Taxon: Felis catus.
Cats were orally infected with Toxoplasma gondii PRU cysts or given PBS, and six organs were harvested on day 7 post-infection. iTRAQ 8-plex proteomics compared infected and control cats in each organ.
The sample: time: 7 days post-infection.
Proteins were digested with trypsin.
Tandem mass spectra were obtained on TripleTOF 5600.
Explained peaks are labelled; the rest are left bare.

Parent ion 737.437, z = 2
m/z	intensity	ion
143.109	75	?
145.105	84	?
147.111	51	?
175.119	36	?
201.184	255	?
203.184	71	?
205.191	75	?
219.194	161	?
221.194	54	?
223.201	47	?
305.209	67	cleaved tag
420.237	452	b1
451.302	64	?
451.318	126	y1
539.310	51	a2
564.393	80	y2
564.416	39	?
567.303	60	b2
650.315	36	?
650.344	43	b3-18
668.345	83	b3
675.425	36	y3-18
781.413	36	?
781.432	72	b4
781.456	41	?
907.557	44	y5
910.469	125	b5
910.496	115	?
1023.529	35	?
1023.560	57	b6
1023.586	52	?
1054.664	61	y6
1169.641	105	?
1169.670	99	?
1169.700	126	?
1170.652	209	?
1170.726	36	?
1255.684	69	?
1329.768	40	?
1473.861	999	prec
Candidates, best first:
1. (+304.21)-DFTLELK(+304.21), 99%
Modifications: an iTRAQ 8-plex tag on the N-terminus and an iTRAQ 8-plex tag on K7
Elemental formula: C54[13C]14H112N14[15N]2O19
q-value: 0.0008
Source protein: GB1/RHD3-type G domain-containing protein (GBP6, A0ABI7YYN4)